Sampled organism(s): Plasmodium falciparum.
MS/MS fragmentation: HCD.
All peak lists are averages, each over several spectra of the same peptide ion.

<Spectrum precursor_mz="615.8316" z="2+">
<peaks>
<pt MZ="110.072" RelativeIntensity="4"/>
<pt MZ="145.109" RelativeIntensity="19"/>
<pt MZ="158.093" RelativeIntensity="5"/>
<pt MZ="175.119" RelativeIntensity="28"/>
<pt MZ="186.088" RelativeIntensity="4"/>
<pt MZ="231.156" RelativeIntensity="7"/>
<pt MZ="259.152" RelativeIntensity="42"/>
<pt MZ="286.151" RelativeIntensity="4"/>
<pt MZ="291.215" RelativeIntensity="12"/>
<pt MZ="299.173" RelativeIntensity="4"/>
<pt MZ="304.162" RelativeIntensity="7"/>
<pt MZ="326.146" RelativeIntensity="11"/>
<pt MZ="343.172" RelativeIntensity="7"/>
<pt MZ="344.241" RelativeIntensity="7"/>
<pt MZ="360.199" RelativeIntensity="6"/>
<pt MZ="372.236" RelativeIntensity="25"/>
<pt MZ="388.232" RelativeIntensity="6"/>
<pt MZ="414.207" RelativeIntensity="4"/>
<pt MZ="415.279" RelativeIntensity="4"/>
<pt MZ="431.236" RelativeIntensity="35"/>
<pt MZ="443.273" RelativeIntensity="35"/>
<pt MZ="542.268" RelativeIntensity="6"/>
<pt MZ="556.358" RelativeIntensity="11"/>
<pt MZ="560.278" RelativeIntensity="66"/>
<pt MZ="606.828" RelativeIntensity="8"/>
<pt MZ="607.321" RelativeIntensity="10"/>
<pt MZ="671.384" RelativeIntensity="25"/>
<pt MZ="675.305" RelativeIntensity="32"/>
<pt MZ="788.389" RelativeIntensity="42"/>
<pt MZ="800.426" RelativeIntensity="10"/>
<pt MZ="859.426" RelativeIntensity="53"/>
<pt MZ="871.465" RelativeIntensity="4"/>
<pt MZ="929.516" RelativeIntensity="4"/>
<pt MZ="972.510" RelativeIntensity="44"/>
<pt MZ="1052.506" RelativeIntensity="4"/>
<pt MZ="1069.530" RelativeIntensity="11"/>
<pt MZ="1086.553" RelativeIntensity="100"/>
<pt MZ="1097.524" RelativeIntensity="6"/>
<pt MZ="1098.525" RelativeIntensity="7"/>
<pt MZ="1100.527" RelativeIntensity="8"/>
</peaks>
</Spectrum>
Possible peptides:
1) [iTRAQ4plex]-NLALDEAGQR: confident, 99%
Elemental formula: C48[13C]3H87N16[15N]O18
Monoisotopic mass: 1229.6486 Da
Matched intensity: 75%
Backbone bonds with an ion: 8 of 9
Peak annotations: tag ion = 145.109, y1-NH3 = 158.093, y1 = 175.119, int. GQ = 186.088, a1 = 231.156, b1 = 259.152, y2-NH3 = 286.151, y3-NH3 = 343.172, a2 = 344.241, y3 = 360.199, b2 = 372.236, y4-NH3 = 414.207, a3 = 415.279, y4 = 431.236, b3 = 443.273, y5-H2O = 542.268, b4 = 556.358, y5 = 560.278, precursor-H2O++ = 606.828, precursor-NH3++ = 607.321, b5 = 671.384, y6 = 675.305, y7 = 788.389, b6 = 800.426, y8 = 859.426, b7 = 871.465, y9 = 972.510